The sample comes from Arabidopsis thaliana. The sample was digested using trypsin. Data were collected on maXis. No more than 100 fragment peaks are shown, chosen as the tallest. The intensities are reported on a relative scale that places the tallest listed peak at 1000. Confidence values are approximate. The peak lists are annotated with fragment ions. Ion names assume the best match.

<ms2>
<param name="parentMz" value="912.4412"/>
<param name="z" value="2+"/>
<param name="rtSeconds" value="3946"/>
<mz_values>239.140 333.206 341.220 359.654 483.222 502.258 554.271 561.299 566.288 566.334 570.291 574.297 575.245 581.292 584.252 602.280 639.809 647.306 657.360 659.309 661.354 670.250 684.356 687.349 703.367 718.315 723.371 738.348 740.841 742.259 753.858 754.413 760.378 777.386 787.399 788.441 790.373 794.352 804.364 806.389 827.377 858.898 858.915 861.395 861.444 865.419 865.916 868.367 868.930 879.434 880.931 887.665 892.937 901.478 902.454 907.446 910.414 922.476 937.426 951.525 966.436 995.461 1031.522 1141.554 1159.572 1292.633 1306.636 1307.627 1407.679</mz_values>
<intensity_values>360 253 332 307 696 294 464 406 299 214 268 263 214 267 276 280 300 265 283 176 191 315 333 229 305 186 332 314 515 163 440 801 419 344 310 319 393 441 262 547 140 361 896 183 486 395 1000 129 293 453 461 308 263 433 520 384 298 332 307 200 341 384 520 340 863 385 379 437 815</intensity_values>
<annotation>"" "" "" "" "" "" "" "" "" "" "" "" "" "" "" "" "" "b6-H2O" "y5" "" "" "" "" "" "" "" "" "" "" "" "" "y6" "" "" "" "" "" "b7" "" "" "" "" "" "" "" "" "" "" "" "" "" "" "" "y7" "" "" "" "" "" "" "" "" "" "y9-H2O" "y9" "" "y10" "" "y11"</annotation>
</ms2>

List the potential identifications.
ESTVTFEEFPYFLSK 0.99

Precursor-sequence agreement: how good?
The theoretical m/z is 912.4405, which gives an error of +0.7 ppm.

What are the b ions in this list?
b7.

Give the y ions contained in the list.
y5, y6, y7, y9, y10 and y11.

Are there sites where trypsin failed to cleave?
No.